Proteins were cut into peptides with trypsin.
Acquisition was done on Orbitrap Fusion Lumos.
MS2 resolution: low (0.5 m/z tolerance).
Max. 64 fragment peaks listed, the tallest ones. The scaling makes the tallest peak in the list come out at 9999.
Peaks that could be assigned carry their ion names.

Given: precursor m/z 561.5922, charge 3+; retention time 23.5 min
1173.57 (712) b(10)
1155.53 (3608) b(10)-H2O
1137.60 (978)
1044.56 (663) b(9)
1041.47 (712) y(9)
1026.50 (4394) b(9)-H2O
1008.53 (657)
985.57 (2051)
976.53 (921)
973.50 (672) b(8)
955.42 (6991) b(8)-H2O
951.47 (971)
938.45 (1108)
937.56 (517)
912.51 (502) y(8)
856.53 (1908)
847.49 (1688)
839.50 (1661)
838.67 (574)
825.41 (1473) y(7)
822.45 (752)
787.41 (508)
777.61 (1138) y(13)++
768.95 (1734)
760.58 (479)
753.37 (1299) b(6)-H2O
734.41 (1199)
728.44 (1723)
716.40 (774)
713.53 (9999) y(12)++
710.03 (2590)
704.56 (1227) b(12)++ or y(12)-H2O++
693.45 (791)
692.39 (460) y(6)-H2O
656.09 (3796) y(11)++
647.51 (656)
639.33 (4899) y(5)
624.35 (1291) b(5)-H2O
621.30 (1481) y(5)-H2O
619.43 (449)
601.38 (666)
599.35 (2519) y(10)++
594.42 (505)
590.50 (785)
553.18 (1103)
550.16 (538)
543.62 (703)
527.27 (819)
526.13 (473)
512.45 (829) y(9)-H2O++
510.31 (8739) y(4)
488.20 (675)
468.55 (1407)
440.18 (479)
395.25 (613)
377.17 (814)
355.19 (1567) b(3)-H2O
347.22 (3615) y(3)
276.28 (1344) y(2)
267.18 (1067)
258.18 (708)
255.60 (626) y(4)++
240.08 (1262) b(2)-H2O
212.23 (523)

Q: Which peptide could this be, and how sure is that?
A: EQDLRESDAEYATR
Confidence in the match: almost certain

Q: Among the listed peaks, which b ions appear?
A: b8, b9 and b10.

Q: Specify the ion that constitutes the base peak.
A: That peak, m/z 713.53, is y(12)++: the last 12 residues (DLRESDAEYATR), charge 2+.

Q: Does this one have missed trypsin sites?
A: 1 left uncut: after R5.

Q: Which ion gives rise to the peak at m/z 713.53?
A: m/z 713.53 is labelled y(12)++, which refers to the last 12 residues (DLRESDAEYATR), charge 2+.